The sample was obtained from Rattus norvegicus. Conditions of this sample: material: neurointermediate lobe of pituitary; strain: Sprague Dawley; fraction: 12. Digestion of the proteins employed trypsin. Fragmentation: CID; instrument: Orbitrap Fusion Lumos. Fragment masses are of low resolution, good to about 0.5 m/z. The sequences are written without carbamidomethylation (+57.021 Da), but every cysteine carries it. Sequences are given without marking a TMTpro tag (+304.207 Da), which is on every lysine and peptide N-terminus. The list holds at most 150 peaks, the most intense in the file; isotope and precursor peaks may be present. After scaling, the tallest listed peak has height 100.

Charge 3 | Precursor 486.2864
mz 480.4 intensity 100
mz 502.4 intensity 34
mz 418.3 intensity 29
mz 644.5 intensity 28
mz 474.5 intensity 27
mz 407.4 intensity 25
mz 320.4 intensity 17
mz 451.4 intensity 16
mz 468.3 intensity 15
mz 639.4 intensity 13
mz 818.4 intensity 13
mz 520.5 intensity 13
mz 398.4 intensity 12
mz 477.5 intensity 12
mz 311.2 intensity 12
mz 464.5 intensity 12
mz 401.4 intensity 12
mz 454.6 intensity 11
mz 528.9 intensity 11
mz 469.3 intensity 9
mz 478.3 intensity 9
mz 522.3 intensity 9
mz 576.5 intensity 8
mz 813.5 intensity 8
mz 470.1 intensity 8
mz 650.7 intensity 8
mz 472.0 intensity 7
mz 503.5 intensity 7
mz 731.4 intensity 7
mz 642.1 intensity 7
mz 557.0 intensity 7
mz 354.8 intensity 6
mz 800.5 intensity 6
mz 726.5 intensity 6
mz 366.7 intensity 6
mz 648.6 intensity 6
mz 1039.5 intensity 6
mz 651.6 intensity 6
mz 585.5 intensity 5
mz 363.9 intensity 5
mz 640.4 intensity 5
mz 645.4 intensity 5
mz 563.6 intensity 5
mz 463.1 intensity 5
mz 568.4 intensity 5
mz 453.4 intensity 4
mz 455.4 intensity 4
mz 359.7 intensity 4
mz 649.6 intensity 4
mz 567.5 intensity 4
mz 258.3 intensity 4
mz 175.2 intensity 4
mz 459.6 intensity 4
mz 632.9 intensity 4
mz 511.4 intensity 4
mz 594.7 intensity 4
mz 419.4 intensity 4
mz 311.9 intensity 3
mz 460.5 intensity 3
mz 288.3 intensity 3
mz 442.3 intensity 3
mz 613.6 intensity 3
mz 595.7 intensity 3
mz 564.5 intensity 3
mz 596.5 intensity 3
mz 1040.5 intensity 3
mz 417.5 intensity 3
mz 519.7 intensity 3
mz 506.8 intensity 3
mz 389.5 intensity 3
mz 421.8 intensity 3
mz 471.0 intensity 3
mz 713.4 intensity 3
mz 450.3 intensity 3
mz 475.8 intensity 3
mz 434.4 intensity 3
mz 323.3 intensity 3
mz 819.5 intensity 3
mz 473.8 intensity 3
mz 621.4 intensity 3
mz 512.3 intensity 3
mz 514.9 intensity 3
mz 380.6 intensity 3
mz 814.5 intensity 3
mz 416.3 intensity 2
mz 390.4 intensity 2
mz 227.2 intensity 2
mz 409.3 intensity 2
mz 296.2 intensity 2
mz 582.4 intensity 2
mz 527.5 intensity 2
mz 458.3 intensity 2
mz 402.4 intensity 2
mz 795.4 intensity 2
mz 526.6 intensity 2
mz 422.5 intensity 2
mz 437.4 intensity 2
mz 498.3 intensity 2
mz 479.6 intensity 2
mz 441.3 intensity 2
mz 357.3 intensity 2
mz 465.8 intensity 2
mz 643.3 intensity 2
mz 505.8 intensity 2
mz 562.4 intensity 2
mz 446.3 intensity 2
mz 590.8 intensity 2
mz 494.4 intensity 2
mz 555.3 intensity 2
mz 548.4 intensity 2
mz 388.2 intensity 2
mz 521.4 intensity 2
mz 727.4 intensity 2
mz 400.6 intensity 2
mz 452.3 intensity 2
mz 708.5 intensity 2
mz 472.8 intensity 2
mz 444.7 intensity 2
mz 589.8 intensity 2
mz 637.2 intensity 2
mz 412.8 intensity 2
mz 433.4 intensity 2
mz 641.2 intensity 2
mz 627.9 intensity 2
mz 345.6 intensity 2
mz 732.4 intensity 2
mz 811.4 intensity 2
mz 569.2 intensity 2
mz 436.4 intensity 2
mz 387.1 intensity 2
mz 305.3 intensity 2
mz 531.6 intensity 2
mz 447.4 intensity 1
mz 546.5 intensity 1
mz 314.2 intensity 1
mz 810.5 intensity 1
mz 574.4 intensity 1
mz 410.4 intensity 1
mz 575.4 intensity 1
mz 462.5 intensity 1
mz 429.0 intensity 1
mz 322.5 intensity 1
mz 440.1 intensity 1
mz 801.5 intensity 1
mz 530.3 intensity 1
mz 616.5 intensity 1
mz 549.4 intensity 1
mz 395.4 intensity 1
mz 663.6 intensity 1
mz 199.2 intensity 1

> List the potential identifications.
LPESSHTLLR
Confidence in the match: secure
Other contenders: none in contention

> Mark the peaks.
y1 = 175.2, y2 = 288.3, y5-H2O++ = 311.2, y5++ = 320.4, y7-H2O++ = 398.4, y3 = 401.4, y3 isotope = 402.4, y7++ = 407.4, b1 = 418.3, b1 isotope = 419.4, prec-H2O+++ = 480.4, y4 = 502.4, y4 isotope = 503.5, y9++ = 520.5, b7++ = 528.9, b8-H2O++ = 576.5, y5 = 639.4, y5 isotope = 640.4, b3 = 644.5, b3 isotope = 645.4, b4-H2O = 713.4, y6 = 726.5, y6 isotope = 727.4, b4 = 731.4, b4 isotope = 732.4, y7 = 813.5, y7 isotope = 814.5, b5 = 818.4, b5 isotope = 819.5, y9 = 1039.5, y9 isotope = 1040.5

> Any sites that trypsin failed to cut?
Zero missed sites.